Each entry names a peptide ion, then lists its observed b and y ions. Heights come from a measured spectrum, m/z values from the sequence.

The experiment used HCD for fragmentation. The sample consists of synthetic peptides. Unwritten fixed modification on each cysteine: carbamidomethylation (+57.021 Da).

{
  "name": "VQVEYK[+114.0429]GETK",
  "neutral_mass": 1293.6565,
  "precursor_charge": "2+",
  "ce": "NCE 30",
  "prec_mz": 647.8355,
  "peak_list": [[147.113,0.04,"y1"],[228.134,0.77,"b2"],[248.160,0.10,"y2"],[327.203,0.11,"b3"],[377.203,0.01,"y3"],[420.217,0.03,"y6(2+)"],[434.225,0.16,"y4"],[456.245,0.05,"b4"],[534.272,0.05,"y8(2+)"],[598.301,0.05,"y9(2+)"],[619.309,0.02,"b5"],[676.362,0.14,"y5"],[839.426,0.31,"y6"],[861.446,0.01,"b6"],[968.468,0.50,"y7"],[1047.510,0.01,"b8"],[1067.537,1.00,"y8"],[1195.595,0.02,"y9"]]
}

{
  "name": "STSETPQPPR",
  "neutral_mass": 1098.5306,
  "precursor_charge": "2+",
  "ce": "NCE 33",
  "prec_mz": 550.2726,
  "peak_list": [[175.119,0.07,"y1"],[189.087,0.20,"b2"],[272.172,0.03,"y2"],[276.119,0.02,"b3"],[297.672,0.12,"y5(2+)"],[348.195,0.05,"y6(2+)"],[369.224,0.39,"y3"],[405.162,0.03,"b4"],[497.283,0.06,"y4"],[506.209,0.03,"b5"],[594.336,1.00,"y5"],[695.383,0.45,"y6"],[731.321,0.02,"b7"],[824.426,0.19,"y7"],[911.458,0.56,"y8"]]
}

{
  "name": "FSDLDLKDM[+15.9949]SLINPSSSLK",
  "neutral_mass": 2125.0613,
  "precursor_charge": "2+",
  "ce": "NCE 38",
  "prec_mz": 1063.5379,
  "peak_list": [[147.113,0.19,"y1"],[235.108,0.13,"b2"],[260.197,0.14,"y2"],[347.229,0.18,"y3"],[350.135,0.48,"b3"],[434.261,0.22,"y4"],[463.219,0.06,"b4"],[521.293,0.10,"y5"],[578.246,0.32,"b5"],[618.346,1.00,"y6"],[691.330,0.08,"b6"],[718.377,0.04,"y13(2+)"],[732.389,0.46,"y7"],[819.425,0.06,"b7"],[845.473,0.18,"y8"],[934.452,0.10,"b8"],[958.557,0.09,"y9"],[1045.589,0.12,"y10"],[1192.624,0.02,"y11"],[1281.603,0.04,"b11"],[1307.651,0.06,"y12"]]
}

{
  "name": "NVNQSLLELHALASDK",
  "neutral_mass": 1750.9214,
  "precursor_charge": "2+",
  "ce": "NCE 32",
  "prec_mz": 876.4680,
  "peak_list": [[147.113,0.26,"y1"],[214.119,0.77,"b2"],[262.140,0.23,"y2"],[328.162,0.35,"b3"],[349.172,0.39,"y3"],[420.209,0.43,"y4"],[456.220,0.16,"b4"],[533.293,0.34,"y5"],[543.252,0.11,"b5"],[548.803,0.11,"y10(2+)"],[604.330,0.54,"y6"],[648.862,0.13,"y12(2+)"],[656.336,0.18,"b6"],[741.389,0.81,"y7"],[769.420,0.10,"b7"],[769.912,0.42,"y14(2+)"],[854.473,0.64,"y8"],[898.463,0.12,"b8"],[983.516,0.97,"y9"],[1096.600,1.00,"y10"],[1209.684,0.74,"y11"],[1219.643,0.10,"b11"],[1296.716,0.96,"y12"],[1332.727,0.10,"b12"],[1424.774,0.26,"y13"],[1538.817,0.38,"y14"]]
}

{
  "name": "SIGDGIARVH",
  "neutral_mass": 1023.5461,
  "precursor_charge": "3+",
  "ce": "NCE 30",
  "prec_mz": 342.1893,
  "peak_list": [[156.077,0.38,"y1"],[201.123,0.08,"b2"],[241.645,0.02,"y4(2+)"],[255.145,0.06,"y2"],[258.145,0.01,"b3"],[298.187,0.08,"y5(2+)"],[326.698,0.29,"y6(2+)"],[384.212,0.09,"y7(2+)"],[411.246,0.11,"y3"],[412.722,0.10,"y8(2+)"],[482.283,1.00,"y4"],[595.367,0.10,"y5"],[652.389,0.34,"y6"],[767.416,0.01,"y7"],[824.437,0.04,"y8"]]
}

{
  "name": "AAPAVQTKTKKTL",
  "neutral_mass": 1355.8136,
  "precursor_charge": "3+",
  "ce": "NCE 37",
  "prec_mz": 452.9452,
  "peak_list": [[132.102,0.35,"y1"],[143.081,1.00,"b2"],[233.150,0.77,"y2"],[240.134,0.20,"b3"],[361.245,0.38,"y3"],[474.298,0.28,"y8(2+)"],[489.340,0.28,"y4"],[523.832,0.73,"y9(2+)"],[559.351,0.98,"y10(2+)"],[590.387,0.38,"y5"],[607.877,0.60,"y11(2+)"],[718.482,0.22,"y6"],[819.530,0.38,"y7"],[947.588,0.23,"y8"],[1046.657,0.17,"y9"],[1117.694,0.12,"y10"]]
}

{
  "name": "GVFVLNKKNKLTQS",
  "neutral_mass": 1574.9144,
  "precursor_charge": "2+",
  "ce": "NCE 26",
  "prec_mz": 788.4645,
  "peak_list": [[157.097,0.01,"b2"],[234.108,0.14,"y2"],[304.166,0.37,"b3"],[335.156,0.18,"y3"],[403.234,0.24,"b4"],[448.240,0.06,"y4"],[516.318,0.10,"b5"],[530.809,0.04,"y9(2+)"],[564.848,0.04,"b10(2+)"],[576.335,0.07,"y5"],[587.351,0.10,"y10(2+)"],[621.390,0.17,"b11(2+)"],[630.361,0.03,"b6"],[636.885,0.16,"y11(2+)"],[671.914,0.36,"b12(2+)"],[690.378,0.11,"y6"],[710.420,0.27,"y12(2+)"],[735.943,1.00,"b13(2+)"],[758.456,0.02,"b7"],[759.954,0.02,"y13(2+)"],[818.473,0.18,"y7"],[886.551,0.07,"b8"],[946.568,0.11,"y8"],[1000.594,0.03,"b9"],[1060.611,0.22,"y9"],[1128.689,0.07,"b10"],[1173.695,0.18,"y10"],[1241.773,0.18,"b11"],[1272.763,0.04,"y11"],[1342.821,0.08,"b12"]]
}

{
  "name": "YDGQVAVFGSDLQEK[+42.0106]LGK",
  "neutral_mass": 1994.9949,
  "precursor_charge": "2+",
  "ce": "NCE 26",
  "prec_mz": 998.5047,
  "peak_list": [[147.113,0.02,"y1"],[204.134,0.09,"y2"],[279.098,0.07,"b2"],[317.218,0.07,"y3"],[336.119,0.03,"b3"],[464.178,0.21,"b4"],[487.324,0.09,"y4"],[563.246,0.16,"b5"],[616.366,0.06,"y5"],[634.283,0.20,"b6"],[733.352,0.17,"b7"],[744.425,0.05,"y6"],[857.509,0.08,"y7"],[880.420,0.08,"b8"],[937.441,0.02,"b9"],[972.536,0.06,"y8"],[1059.568,0.12,"y9"],[1116.589,0.57,"y10"],[1263.658,1.00,"y11"],[1362.726,0.36,"y12"],[1433.763,0.53,"y13"],[1532.832,0.13,"y14"],[1679.791,0.02,"b15"]]
}

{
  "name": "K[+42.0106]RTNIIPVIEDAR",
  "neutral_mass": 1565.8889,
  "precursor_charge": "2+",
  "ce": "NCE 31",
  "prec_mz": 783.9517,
  "peak_list": [[175.119,0.11,"y1"],[246.156,1.00,"y2"],[327.214,0.01,"b2"],[361.183,0.07,"y3"],[490.226,0.02,"y4"],[542.305,0.02,"b4"],[603.310,0.02,"y5"],[655.389,0.05,"b5"],[698.899,0.01,"y12(2+)"],[768.473,0.17,"b6"],[799.431,0.25,"y7"],[912.515,0.09,"y8"],[964.594,0.07,"b8"],[1025.599,0.02,"y9"],[1077.678,0.04,"b9"],[1139.642,0.04,"y10"],[1206.720,0.07,"b10"],[1240.690,0.11,"y11"],[1321.747,0.78,"b11"],[1392.785,0.06,"b12"]]
}

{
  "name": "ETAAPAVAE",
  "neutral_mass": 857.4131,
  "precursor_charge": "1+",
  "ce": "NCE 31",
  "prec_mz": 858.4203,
  "peak_list": [[148.060,0.04,"y1"],[219.098,0.02,"y2"],[302.135,0.23,"b3"],[318.166,0.13,"y3"],[373.172,0.18,"b4"],[470.225,0.08,"b5"],[486.256,1.00,"y5"],[541.262,0.15,"b6"],[557.293,0.12,"y6"],[640.330,0.16,"b7"],[711.367,0.04,"b8"]]
}

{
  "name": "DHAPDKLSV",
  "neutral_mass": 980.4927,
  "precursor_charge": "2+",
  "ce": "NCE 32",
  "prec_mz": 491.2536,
  "peak_list": [[118.086,0.06,"y1"],[205.118,0.25,"y2"],[253.093,1.00,"b2"],[324.130,0.47,"b3"],[389.198,0.04,"b7(2+)"],[432.714,0.07,"b8(2+)"],[433.740,0.06,"y8(2+)"],[446.297,0.05,"y4"],[536.210,0.07,"b5"],[561.324,0.02,"y5"],[658.377,0.26,"y6"],[664.305,0.07,"b6"],[729.414,0.19,"y7"],[777.389,0.04,"b7"]]
}

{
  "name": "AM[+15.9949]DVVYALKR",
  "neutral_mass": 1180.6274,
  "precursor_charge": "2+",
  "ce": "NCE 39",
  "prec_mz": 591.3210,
  "peak_list": [[175.119,0.59,"y1"],[219.080,0.34,"b2"],[303.214,0.07,"y2"],[334.107,0.70,"b3"],[416.298,0.12,"y3"],[433.175,0.09,"b4"],[487.335,0.26,"y4"],[504.265,0.07,"b9(2+)"],[650.398,0.94,"y5"],[749.467,1.00,"y6"],[848.535,0.33,"y7"],[963.562,0.74,"y8"]]
}

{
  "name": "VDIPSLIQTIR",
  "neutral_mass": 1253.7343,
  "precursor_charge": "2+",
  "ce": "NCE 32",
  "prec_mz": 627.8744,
  "peak_list": [[175.119,0.04,"y1"],[215.103,0.19,"b2"],[288.203,0.02,"y2"],[328.187,0.04,"b3"],[389.251,0.05,"y3"],[464.285,0.61,"y8(2+)"],[517.309,0.15,"y4"],[520.827,0.04,"y9(2+)"],[630.393,0.19,"y5"],[743.477,0.14,"y6"],[830.509,0.28,"y7"],[927.562,1.00,"y8"],[1040.646,0.03,"y9"],[1155.673,0.03,"y10"]]
}